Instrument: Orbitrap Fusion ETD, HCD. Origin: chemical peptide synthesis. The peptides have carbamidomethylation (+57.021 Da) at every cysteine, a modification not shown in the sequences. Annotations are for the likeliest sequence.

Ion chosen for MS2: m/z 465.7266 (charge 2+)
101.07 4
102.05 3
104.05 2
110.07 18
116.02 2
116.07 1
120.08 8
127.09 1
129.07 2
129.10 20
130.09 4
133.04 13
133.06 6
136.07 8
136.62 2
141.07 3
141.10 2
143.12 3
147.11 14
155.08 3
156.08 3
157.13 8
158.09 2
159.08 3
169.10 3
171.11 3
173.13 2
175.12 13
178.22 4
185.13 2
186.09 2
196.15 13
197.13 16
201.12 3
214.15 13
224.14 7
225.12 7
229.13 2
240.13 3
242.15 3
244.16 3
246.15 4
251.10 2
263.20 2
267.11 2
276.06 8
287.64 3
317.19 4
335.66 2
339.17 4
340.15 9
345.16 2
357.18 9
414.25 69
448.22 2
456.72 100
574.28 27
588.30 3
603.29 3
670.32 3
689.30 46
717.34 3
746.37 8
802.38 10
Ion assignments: y1 at 175.12, y2 at 246.15, y3 at 317.19, y4 at 414.25, y5 at 574.28, y5^2 at 287.64, y6 at 689.30, y6^2 at 345.16, y7 at 802.38, b2 at 242.15, b3 at 357.18, y1-NH3 at 158.09, y2-NH3 at 229.13, b2-H2O at 224.14, b2-NH3 at 225.12, b3-H2O at 339.17, b3-NH3 at 340.15, a1 at 101.07, a2 at 214.15, p-H2O^2 at 456.72, internal PA-CO at 141.10, internal PA at 169.10, internal PAA at 240.13, internal DC at 276.06, imm. C(cam) at 133.04
Leading candidate: QLDCPAAR - 99%
Modifications: only the fixed ones
Calculated mass: 929.4389 Da
Error: -0.3 ppm
Share of listed intensity explained: 66%
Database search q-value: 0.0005
Precursor neutral mass: 929.439 Da
Cleavage: one end was not made by the enzyme